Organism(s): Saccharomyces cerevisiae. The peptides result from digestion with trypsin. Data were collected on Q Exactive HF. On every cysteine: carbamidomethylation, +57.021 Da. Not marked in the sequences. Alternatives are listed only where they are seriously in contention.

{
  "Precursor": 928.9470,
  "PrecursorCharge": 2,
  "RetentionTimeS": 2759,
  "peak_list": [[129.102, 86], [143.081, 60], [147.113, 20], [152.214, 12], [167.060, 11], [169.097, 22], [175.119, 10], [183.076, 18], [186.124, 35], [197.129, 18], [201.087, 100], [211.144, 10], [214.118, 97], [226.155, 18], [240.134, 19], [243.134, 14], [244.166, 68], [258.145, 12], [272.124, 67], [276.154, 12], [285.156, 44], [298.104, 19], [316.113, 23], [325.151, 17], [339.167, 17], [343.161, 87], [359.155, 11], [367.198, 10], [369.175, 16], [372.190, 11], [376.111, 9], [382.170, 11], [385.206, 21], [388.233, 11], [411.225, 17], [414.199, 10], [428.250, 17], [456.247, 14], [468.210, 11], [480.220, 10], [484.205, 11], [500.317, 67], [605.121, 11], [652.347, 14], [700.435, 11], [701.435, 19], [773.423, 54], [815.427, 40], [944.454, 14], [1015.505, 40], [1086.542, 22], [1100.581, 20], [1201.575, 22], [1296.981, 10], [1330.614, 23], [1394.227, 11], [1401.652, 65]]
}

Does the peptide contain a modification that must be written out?
Negative.

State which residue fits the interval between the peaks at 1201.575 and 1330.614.
Spacing 129.039 -> glutamate (E), residue mass 129.043.

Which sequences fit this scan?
{"AAAEIAEDAAEAEDAGKPK": 0.99}

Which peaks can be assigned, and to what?
201.087 int(AE)
214.118 b(3)+
343.161 b(4)+
129.102 y(1)-H2O+
244.166 y(2)+
500.317 y(5)+
272.124 int(AAE)
1401.652 y(14)+
143.081 b(2)+
815.427 y(8)+
1015.505 y(10)+
186.124 a(3)+
1330.614 y(13)+
316.113 int(AED)
1201.575 y(12)+
1086.542 y(11)+
385.206 int(AAEI)
147.113 y(1)+
298.104 int(AED-H2O)
183.076 int(AE-H2O)
226.155 y(2)-H2O+
325.151 b(4)-H2O+
428.250 a(5)+
243.134 int(EI)
456.247 b(5)+
372.190 int(DAGK)

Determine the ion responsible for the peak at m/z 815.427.
The ion y(8)+ gives the peak at m/z 815.427; it corresponds to the last 8 residues (AEDAGKPK), charge 1+.